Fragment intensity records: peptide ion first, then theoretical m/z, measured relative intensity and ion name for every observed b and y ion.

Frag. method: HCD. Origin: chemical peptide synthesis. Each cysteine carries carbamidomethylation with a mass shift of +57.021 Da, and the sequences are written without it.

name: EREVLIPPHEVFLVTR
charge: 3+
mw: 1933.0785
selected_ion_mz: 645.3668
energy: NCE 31
m_z: [175.1190,276.1666,286.1510,314.1767,370.7187,375.2350,415.1936,419.2451,467.7715,488.3191,500.7823,514.2620,536.3009,549.3087,597.8351,600.8222,627.3461,635.3875,650.3564,723.8906,734.4559,740.4301,780.4327,837.4828,863.4985,1000.5574,1071.5946,1097.6102,1194.6630]
relInt: [8,3,1,5,5,3,1,14,1,7,20,7,12,17,76,17,46,20,7,3,26,100,3,1,36,17,3,21,7]
assignment: ["y1","y2","b2","b5++","b6++","y3","b3","b7++","b8++","y4","y8++","b4","b9++","y9++","y10++","b10++","b5","y5","b11++","b12++","y6","b6","b13++","b7","y7","y8","b9","y9","y10"]

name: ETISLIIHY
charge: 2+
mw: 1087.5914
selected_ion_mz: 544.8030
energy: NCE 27
m_z: [182.0812,231.0975,319.1401,344.1816,429.7578,431.2137,432.2242,480.2816,544.2977,545.3082,658.3923,745.4243,858.5084,907.5247,959.5560]
relInt: [11,18,46,3,7,3,27,4,1,59,36,100,33,3,3]
assignment: ["y1","b2","y2","b3","y7++","b4","y3","y8++","b5","y4","y5","y6","y7","b8","y8"]

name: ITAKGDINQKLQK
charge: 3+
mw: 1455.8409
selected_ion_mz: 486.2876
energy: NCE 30
m_z: [147.1128,215.1390,275.1714,388.2554,535.3036,586.3433,621.8619,655.8750,672.3857,699.4036,758.4519,871.5359,986.5629,1043.5844,1069.6000,1171.6793]
relInt: [21,12,10,12,4,37,37,3,100,11,11,4,4,19,3,2]
assignment: ["y1","b2","y2","y3","b10++","y10++","y11++","b12++","y12++","b7","y6","y7","y8","y9","b10","y10"]

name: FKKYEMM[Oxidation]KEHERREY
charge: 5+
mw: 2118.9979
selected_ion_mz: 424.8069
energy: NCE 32
m_z: [182.0812,276.1707,284.1681,297.1473,312.1666,348.6894,368.1856,376.6879,382.8599,404.2656,411.1998,414.2097,431.8717,445.2174,467.2249,475.5518,509.7387,518.5660,551.7748,551.9340,572.9205,573.7861,603.9678,615.6188,616.2961,623.3260,647.3038,712.8241,777.3454,858.8771]
relInt: [5,11,4,7,12,3,1,14,4,3,7,7,8,100,3,18,64,7,3,16,12,50,4,11,14,4,9,7,8,4]
assignment: ["y1","b2","b4++","y6+++","y4++","b5++","b8+++","y5++","y8+++","b3","b9+++","b6++","y9+++","y6++","y3","y10+++","y7++","y11+++","b8++","b12+++","y12+++","y8++","b13+++","y13+++","b9++","y4","y9++","y10++","y11++","y12++"]

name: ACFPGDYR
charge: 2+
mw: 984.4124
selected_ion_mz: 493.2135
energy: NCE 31
m_z: [175.1190,232.0750,304.1454,338.1823,377.6796,379.1435,453.2092,510.2307,607.2834,754.3519]
relInt: [6,50,16,64,4,3,1,8,100,50]
assignment: ["y1","b2","y5++","y2","y6++","b3","y3","y4","y5","y6"]

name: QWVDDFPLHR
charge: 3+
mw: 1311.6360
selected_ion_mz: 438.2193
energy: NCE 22
m_z: [175.1190,261.6610,312.1779,315.1452,335.1952,392.7086,414.2136,425.2619,450.2221,499.7563,522.3147,592.7960,644.2675,669.3831,784.4100,791.3359,899.4370]
relInt: [8,71,15,5,68,23,2,25,100,91,85,5,11,5,3,3,3]
assignment: ["y1","y4++","y2","b2","y5++","y6++","b3","y3","y7++","y8++","y4","y9++","b5","y5","y6","b6","y7"]

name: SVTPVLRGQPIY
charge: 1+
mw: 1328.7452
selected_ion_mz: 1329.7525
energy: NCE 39
m_z: [182.0812,187.1077,288.1554,295.1652,385.2082,392.2180,484.2766,597.3607,733.3992,753.4617,810.4832,846.4832,938.5418,945.5516,1042.6044,1148.6786]
relInt: [6,100,98,35,27,75,54,22,41,73,38,9,27,11,35,10]
assignment: ["y1","b2","b3","y2","b4","y3","b5","b6","y6","b7","b8","y7","b9","y8","y9","b11"]

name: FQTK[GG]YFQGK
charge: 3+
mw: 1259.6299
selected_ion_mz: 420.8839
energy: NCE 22
m_z: [147.1128,204.1343,240.1343,276.1343,310.1635,321.6659,332.1928,377.1819,391.6952,442.7349,479.2613,493.2587,557.2880,619.3198,642.3246,782.3832,929.4516]
relInt: [4,28,7,62,23,8,29,14,7,19,80,100,10,8,95,8,3]
assignment: ["y1","y2","y4++","b2","b4++","y5++","y3","b3","b5++","y6++","y4","y7++","y8++","b4","y5","b5","b6"]

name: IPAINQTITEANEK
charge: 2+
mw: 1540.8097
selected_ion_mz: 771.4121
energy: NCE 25
m_z: [147.1128,211.1441,276.1554,282.1812,390.1983,395.2653,461.2354,509.3082,590.2780,630.8251,637.3668,666.3437,691.3257,714.8701,738.4145,804.4098,851.4985,905.4575,952.5462,1033.5160,1081.5887,1147.5590,1152.6259,1260.6431,1266.6688,1331.6802,1395.7114,1428.7329]
relInt: [3,7,3,17,4,10,8,4,3,1,4,2,12,100,4,7,5,13,1,8,3,26,3,10,1,14,3,3]
assignment: ["y1","b2","y2","b3","y3","b4","y4","b5","y5","y11++","b6","y12++","y6","y13++","b7","y7","b8","y8","b9","y9","b10","y10","b11","y11","b12","y12","b13","y13"]

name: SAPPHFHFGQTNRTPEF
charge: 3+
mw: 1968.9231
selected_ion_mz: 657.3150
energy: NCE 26
m_z: [159.0764,166.0863,256.1292,382.1903,392.1816,598.7884,667.3178,740.8521,763.3734,809.3815,857.9079,864.4210,902.9293,906.4343,1049.5011]
relInt: [29,42,8,8,12,8,4,4,8,21,79,12,17,100,12]
assignment: ["b2","y1","b3","y6++","y3","y10++","y11++","y12++","y6","y13++","y14++","y7","b16++","y15++","y9"]